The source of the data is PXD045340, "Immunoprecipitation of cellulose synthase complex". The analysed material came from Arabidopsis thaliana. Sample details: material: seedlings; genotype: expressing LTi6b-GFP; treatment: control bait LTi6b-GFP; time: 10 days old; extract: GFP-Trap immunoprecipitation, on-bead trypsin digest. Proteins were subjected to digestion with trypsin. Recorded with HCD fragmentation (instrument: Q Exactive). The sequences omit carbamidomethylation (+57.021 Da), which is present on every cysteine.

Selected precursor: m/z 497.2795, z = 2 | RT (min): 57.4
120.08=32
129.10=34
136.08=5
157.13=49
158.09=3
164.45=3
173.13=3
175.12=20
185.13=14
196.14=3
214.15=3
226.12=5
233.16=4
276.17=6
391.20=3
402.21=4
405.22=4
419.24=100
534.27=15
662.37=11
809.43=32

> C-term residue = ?
That is arginine (R).

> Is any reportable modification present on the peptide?
Nope.

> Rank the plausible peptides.
AIFKDPFR
Estimated confidence: 99%

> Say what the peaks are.
y3 (419.24) | a2 (157.13) | y6 (809.43) | immonium F (120.08) | y1 (175.12) | y4 (534.27) | b2 (185.13) | y5 (662.37) | int(FK) (276.17) | y6 2+ (405.22) | y3-NH3 (402.21) | int(FKD) (391.20) | y1-NH3 (158.09)

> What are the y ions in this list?
y1, y3, y4, y5 and y6.

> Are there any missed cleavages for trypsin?
Yes: after K4 (1 in all).

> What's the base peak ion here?
The peak at m/z 419.24 comes from y3, that is, the last 3 residues (PFR), charge 1+.